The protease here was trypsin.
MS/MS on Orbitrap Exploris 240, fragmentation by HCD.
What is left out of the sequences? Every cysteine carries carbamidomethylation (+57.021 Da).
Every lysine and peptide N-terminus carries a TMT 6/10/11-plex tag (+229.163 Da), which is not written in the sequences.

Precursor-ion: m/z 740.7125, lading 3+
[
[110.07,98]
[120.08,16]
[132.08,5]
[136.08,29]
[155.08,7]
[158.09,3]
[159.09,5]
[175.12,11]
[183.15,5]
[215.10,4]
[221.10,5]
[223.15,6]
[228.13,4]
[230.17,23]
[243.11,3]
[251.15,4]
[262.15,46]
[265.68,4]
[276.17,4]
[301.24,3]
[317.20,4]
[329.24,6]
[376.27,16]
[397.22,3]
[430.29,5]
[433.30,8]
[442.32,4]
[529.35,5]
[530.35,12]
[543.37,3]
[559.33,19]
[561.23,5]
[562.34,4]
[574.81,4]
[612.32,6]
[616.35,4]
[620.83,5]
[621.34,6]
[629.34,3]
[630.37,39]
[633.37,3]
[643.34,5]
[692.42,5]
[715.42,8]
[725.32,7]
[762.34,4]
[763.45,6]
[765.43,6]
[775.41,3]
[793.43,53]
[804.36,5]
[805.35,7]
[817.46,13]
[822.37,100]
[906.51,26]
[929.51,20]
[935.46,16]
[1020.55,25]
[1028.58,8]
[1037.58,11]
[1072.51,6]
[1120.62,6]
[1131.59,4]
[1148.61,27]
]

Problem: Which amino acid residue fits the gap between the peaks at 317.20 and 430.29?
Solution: They sit 113.09 apart, and that matches leucine or isoleucine (L/I) (residue mass 113.08).

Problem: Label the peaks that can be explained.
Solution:
| m/z | ion |
|---|---|
| 175.12 | y1 +R |
| 262.15 | y2 +S |
| 725.32 | y7 |
| 822.37 | y8 +P |
| 935.46 | y9 +L |
| 1072.51 | y10 +H |
| 317.20 | b1 +S |
| 430.29 | b2 +L |
| 559.33 | b3 +E |
| 630.37 | b4 +A |
| 793.43 | b5 +Y |
| 906.51 | b6 +L |
| 1020.55 | b7 +N |
| 1148.61 | b8 +Q |
| 643.34 | b9^2+ +H |
| 158.09 | y1-NH3 |
| 804.36 | y8-H2O |
| 805.35 | y8-NH3 |
| 775.41 | b5-H2O |
| 1131.59 | b8-NH3 |
| 765.43 | a5 |
| 1120.62 | a8 |
| 155.08 | int. PG |
| 223.15 | int. HL-CO |
| 228.13 | int. LN |
| 243.11 | int. NQ |
| 251.15 | int. HL |
| 561.23 | int. PGFGSD |
| 110.07 | imm(H) |
| 120.08 | imm(F) |
| 136.08 | imm(Y) |
| 230.17 | cleaved tag |

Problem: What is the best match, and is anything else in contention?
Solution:
- SLEAYLNQHLPGFGSDSR: 0.99

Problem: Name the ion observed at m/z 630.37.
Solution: Assignment for m/z 630.37: b4, i.e. the first 4 residues (SLEA), charge 1+.

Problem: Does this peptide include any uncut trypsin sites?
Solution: None.